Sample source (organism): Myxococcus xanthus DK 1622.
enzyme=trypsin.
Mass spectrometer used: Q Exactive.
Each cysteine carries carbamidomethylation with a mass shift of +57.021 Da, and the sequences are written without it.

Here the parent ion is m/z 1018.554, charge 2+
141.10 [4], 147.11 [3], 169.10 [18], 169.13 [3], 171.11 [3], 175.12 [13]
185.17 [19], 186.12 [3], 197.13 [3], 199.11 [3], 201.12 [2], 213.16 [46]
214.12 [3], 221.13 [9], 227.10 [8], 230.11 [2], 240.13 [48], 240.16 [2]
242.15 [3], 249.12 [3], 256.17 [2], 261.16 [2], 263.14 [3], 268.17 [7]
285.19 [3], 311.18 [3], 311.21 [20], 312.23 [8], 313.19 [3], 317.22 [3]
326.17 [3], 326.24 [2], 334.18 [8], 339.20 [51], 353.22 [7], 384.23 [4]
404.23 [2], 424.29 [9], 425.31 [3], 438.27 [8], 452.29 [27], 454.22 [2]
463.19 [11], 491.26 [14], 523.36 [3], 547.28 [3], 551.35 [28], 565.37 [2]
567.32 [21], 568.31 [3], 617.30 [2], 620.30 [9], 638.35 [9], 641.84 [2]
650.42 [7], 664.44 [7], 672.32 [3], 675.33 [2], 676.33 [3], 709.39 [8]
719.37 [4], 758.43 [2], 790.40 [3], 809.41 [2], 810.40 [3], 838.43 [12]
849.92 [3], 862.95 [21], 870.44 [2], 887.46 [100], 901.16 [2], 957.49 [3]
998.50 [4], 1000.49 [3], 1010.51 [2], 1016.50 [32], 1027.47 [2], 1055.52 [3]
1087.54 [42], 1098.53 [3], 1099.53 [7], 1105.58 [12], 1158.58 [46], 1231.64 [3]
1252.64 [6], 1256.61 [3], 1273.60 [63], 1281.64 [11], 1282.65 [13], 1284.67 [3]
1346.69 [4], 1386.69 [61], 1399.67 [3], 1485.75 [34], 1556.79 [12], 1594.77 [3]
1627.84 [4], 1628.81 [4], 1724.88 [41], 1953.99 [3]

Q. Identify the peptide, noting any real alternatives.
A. LVVPAAVLDAAEPAVESTQR
P(correct): 99%
Competing matches: none

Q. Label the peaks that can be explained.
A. int(PA-CO) at 141.10, int(PA) at 169.10, int(VP-CO) at 169.13, int(AV) at 171.11, y1 at 175.12, a2 at 185.17, int(VP) at 197.13, int(EP-CO) at 199.11, b2 at 213.16, int(EP) at 227.10, int(TQ) at 230.11, int(PAA) at 240.13, int(AAV) at 242.15, int(VPA) at 268.17, b3 at 312.23, int(VPAA) at 339.20, y3 at 404.23, int(PAAVL) at 452.29, y4 at 491.26, a6 at 523.36, b6 at 551.35, int(PAAVLD) at 567.32, y5 at 620.30, b7 at 650.42, y6 at 719.37, y7 at 790.40, y17^2 at 862.95, y8-NH3 at 870.44, y8 at 887.46, y9-H2O at 998.50, y9 at 1016.50, y10 at 1087.54, y11 at 1158.58, y12 at 1273.60, y13 at 1386.69, y14 at 1485.75, y15 at 1556.79, y16 at 1627.84, y17 at 1724.88

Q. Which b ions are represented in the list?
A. b2, b3, b6 and b7.